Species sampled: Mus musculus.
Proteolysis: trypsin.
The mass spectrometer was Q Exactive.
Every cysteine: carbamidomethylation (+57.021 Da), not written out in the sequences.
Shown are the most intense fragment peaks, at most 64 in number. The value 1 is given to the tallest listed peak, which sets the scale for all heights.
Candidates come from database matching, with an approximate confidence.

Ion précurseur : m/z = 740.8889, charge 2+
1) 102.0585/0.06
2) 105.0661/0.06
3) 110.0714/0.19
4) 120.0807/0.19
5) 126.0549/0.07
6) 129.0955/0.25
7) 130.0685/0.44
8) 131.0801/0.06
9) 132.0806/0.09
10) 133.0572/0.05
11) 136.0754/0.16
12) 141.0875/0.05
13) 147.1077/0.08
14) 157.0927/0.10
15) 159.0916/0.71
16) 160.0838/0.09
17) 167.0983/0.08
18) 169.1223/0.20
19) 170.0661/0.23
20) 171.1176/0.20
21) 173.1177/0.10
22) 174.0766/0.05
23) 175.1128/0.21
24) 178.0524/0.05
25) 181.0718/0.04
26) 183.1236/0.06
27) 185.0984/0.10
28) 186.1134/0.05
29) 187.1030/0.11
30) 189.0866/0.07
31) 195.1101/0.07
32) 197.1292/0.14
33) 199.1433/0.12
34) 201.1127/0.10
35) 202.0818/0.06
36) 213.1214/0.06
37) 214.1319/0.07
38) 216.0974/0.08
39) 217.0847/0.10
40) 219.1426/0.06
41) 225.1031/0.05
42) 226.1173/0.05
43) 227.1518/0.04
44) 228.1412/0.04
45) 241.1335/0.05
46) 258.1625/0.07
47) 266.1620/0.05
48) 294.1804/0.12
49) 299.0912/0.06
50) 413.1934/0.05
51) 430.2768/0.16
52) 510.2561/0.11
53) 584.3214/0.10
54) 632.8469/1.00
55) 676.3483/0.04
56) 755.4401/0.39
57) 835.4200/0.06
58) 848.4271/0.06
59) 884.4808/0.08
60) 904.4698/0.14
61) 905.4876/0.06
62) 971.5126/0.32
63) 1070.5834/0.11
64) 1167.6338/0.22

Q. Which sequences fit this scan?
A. SEPPVSEPLDVVGR
P(correct): 99%

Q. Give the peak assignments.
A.
189.0866 → a2
217.0847 → b2
294.1804 → int. PPV
430.2768 → y4
510.2561 → b5
584.3214 → y11++
632.8469 → y12++
755.4401 → y7
884.4808 → y8
971.5126 → y9
1070.5834 → y10
1167.6338 → y11

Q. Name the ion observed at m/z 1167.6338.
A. What appears at m/z 1167.6338 is y11, namely the last 11 residues (PVSEPLDVVGR), charge 1+.

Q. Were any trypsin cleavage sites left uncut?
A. None present.